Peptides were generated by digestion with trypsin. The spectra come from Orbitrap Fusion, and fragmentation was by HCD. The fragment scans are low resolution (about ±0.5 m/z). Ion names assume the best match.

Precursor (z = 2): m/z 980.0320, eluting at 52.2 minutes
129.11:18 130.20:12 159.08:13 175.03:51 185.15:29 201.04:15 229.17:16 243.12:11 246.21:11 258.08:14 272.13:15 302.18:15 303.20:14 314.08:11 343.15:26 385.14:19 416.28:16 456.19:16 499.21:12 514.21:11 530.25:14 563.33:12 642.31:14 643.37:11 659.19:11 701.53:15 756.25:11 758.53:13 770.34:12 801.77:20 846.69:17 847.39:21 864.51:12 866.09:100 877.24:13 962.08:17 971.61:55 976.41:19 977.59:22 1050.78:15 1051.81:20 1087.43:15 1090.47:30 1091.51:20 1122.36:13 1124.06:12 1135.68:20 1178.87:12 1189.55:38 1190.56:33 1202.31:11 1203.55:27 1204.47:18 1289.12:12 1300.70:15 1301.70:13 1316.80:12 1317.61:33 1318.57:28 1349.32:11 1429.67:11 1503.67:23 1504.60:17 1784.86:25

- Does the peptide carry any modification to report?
  No.

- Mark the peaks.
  [(175.03, "y_1 +R"), (416.28, "y_3 +IK"), (563.33, "y_4 +F"), (864.51, "y_7 +TAE"), (977.59, "y_8 +L"), (1203.55, "y_10 +PE"), (1316.80, "y_11 +L"), (866.09, "y_14 2+ +ERE"), (229.17, "b_2 +VE"), (514.21, "b_4 +ER"), (756.25, "b_6 +EL"), (1784.86, "b_15"), (847.39, "y_7-NH3"), (201.04, "a_2"), (1204.47, "y_10 isotope")]

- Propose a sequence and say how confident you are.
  {"VEERELPELTAEFIKR": 0.99}

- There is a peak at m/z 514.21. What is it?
  m/z: 514.21 | Ion: b_4 | Description: the first 4 residues (VEER), charge 1+

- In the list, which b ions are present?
  b2, b4, b6 and b15.

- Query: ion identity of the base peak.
  For m/z 866.09, the assignment is y_14 2+: the last 14 residues (ERELPELTAEFIKR), charge 2+.

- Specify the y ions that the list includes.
  y1, y3, y4, y7, y8, y10, y11 and y14.